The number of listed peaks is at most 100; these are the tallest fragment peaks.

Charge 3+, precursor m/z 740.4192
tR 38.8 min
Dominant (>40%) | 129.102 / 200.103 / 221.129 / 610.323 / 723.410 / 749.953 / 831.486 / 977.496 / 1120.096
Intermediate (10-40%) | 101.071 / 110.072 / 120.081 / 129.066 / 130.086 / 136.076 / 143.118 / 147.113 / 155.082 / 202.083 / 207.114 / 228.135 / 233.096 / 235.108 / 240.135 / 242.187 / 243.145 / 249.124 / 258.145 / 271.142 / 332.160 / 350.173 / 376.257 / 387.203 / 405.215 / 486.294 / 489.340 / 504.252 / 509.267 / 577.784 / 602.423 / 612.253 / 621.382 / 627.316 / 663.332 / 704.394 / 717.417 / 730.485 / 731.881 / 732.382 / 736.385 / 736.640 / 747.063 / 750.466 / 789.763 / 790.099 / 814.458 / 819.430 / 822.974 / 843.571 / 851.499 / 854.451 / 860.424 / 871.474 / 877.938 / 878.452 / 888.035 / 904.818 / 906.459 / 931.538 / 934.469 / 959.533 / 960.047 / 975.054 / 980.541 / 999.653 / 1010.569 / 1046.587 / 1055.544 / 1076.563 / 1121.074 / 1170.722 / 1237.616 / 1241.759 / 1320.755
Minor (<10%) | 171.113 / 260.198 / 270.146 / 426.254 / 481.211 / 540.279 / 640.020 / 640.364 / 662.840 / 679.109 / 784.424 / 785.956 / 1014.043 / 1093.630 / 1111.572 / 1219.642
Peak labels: 147.113 is y1; 376.257 is y3; 489.340 is y4; 602.423 is y5; 730.485 is y6; 843.571 is y7; 999.653 is y9; 1170.722 is y11; 1241.759 is y12; 621.382 is y12++; 749.953 is y15++; 831.486 is y16++; 888.035 is y17++; 931.538 is y18++; 975.054 is y19++; 1010.569 is y20++; 129.066 is b2; 200.103 is b3; 271.142 is b4; 129.102 is y1-H2O; 130.086 is y1-NH3; 822.974 is y16-NH3++; 540.279 is b7-H2O; 101.071 is a2; 243.145 is a4; 240.135 is int GSL-H2O; 258.145 is int GSL; 136.076 is immonium Y
Best candidate: GAAASSLYGSLAGNGVIQIITKK
P(correct): 0.99
Close rivals: none close
Chemical formula: C98H167N27O31
Calculated mass: 2218.2321 Da
Bonds covered: 16 of 22
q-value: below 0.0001
Protein match: TonB-dependent receptor plug (Celly_2141, F0REY7)
Order taken from the database: G1-A2, G9-L11, G13-N14, G15-V16, T21-K22
Further peaks fit a co-eluting peptide: TFTMIKPDGVENGHIGGILEKITSAGFK, charge 4, m/z 740.89; its peaks: 249.124 is b2; 350.173 is b3; 481.211 is b4; 610.323 is y6; 851.499 is y8; 934.469 is b8; 980.541 is y9; 1093.630 is y10; 1320.755 is y13

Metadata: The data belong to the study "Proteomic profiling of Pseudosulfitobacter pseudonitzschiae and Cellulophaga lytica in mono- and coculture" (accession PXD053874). Species listed for the study: Cellulophaga lytica and Pseudosulfitobacter pseudonitzschiae. Conditions of this sample: material: cells from agar colonies; medium: RMAR agar (1.2% agar). Proteolysis: trypsin. Data were collected with HCD fragmentation on Orbitrap Exploris 480.